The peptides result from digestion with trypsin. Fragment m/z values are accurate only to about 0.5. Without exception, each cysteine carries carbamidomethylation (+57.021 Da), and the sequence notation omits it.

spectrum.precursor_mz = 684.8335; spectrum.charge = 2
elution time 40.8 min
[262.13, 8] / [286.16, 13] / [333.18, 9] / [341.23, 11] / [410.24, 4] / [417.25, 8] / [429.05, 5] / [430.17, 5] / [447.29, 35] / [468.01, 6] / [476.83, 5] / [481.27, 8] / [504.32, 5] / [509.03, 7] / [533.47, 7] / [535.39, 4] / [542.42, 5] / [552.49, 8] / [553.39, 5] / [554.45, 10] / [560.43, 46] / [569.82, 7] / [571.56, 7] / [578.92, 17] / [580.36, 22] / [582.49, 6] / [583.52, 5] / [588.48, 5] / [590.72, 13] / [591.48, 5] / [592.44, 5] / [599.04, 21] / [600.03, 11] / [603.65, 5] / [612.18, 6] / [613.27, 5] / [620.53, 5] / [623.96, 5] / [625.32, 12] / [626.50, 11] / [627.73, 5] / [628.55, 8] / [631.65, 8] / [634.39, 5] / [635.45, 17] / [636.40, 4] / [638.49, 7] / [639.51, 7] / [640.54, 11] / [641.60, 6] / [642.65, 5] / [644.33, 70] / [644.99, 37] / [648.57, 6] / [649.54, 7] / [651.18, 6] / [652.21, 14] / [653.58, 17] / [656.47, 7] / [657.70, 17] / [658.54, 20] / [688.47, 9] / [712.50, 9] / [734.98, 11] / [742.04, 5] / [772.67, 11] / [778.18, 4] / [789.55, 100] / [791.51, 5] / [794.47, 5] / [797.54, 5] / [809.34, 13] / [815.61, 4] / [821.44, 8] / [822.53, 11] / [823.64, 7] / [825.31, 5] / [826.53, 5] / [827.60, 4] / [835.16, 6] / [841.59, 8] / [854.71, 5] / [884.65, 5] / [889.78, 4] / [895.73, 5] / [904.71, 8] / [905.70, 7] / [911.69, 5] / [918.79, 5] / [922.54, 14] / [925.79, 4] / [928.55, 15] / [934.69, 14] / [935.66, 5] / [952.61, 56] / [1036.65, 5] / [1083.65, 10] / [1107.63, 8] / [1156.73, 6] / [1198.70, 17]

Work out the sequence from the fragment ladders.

The precursor, m/z 684.8335 with charge state 2+, has neutral mass 1367.652 Da.

Start at 19.018 (water plus a proton) and follow the y series from the C-terminus:
y2 262.13: +243.11 = tentatively D + K/Q, or E + N, or G + W, or R + S, order unknown
y3 333.18: +71.05 = A
y4 447.29: +114.11 = N
y5 560.43: +113.14 = L/I
y6 688.47: +128.04 = K/Q
y7 789.55: +101.08 = T
y8 952.61: +163.06 = Y
y9 1083.65: +131.04 = M
y10 1198.70: +115.05 = D
Mass difference, last y ion to MH+: 169.96 = tentatively A + V, or G + L/I, order unknown

The b series is read from the N-terminus and starts from a proton (1.007):
b 286.16: +285.15 = tentatively E + R, or V + W, order unknown
b 417.25: +131.09 = M
b 580.36: +163.11 = Y
b 809.34: +228.98 = tentatively D + N, or K/Q + T, order unknown
b 922.54: +113.20 = L/I
b 1036.65: +114.11 = N
b 1107.63: +70.98 = A
Last b ion to whole peptide (MH+, less water): 243.02 = tentatively D + K/Q, or E + N, or G + W, or R + S, order unknown

The steps fix (169.96 Da)DMYT(K/Q)LNA(243.11 Da), where a mass stands for residues that they leave open. L = Leu or Ile.

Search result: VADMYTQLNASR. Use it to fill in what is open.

Gap 169.96 -> VA (170.106)
Gap 243.11 -> SR (243.133)
Whole peptide: calculated 1367.650 Da, measured 1367.652.

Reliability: firm
Peak annotations:
262.13 → y2+
286.16 → b3+
333.18 → y3+
417.25 → b4+
447.29 → y4+
560.43 → y5+
580.36 → b5+
635.45 → y11++
688.47 → y6+
789.55 → y7+
791.51 → b7-H2O+
809.34 → b7+
922.54 → b8+
952.61 → y8+
1036.65 → b9+
1083.65 → y9+
1107.63 → b10+
1198.70 → y10+